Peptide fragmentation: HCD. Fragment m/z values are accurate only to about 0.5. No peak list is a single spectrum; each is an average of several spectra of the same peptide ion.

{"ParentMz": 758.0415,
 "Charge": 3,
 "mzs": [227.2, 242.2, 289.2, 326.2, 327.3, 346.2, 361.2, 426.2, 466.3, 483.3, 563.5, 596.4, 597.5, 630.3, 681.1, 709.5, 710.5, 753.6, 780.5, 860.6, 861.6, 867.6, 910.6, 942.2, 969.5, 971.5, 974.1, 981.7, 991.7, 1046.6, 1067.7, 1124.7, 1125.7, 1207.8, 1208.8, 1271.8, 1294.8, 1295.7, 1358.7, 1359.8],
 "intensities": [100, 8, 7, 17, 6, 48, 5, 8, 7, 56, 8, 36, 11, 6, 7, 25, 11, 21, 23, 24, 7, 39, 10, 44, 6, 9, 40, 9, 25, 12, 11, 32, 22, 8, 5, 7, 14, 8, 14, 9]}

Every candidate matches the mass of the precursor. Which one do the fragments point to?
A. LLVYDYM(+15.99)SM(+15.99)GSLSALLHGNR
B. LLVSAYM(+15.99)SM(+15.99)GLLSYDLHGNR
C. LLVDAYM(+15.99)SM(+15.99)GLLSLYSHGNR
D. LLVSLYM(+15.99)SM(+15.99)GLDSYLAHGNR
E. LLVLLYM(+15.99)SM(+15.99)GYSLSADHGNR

A
Match counts for b and y ions: 16 for A, 8 for B, 8 for C, 7 for D and 8 for E.

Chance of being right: 0.99
What each peak is:
227.2	b2
242.2	y4^2
289.2	y2
326.2	b3
346.2	y3
466.3	y4-NH3
483.3	y4
596.4	y5
597.5	y5 13C
709.5	y6
710.5	y6 13C
753.6	y14^2
780.5	y7
867.6	y8
974.1	y17^2
1067.7	y10
1124.7	y11
1125.7	y11 13C
1271.8	y12
1358.7	y13
1359.8	y13 13C